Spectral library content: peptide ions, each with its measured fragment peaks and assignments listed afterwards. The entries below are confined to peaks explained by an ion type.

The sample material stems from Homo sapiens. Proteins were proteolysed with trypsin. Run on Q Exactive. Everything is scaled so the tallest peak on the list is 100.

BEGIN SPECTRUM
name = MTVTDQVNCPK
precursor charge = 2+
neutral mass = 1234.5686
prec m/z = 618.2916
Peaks
1. 147.11, 3 "y(1)"
2. 173.13, 11 "int(TV-CO)"
3. 201.12, 12 "int(TV)"
4. 205.10, 20 "a(2)"
5. 215.08, 26 "b(2)-H2O"
6. 217.08, 2 "int(TD)"
7. 226.15, 2 "y(2)-H2O"
8. 233.10, 18 "b(2)"
9. 244.09, 3 "int(DQ)"
10. 244.16, 12 "y(2)"
11. 314.15, 16 "b(3)-H2O"
12. 347.17, 9 "y(3)"
13. 444.21, 4 "int(VTDQ)"
14. 461.22, 12 "y(4)"
15. 560.29, 4 "y(5)"
16. 688.34, 18 "y(6)"
17. 803.37, 35 "y(7)"
18. 904.42, 100 "y(8)"
19. 1003.48, 51 "y(9)"
20. 1104.53, 22 "y(10)"
END SPECTRUM
Confidence in the match: 0.99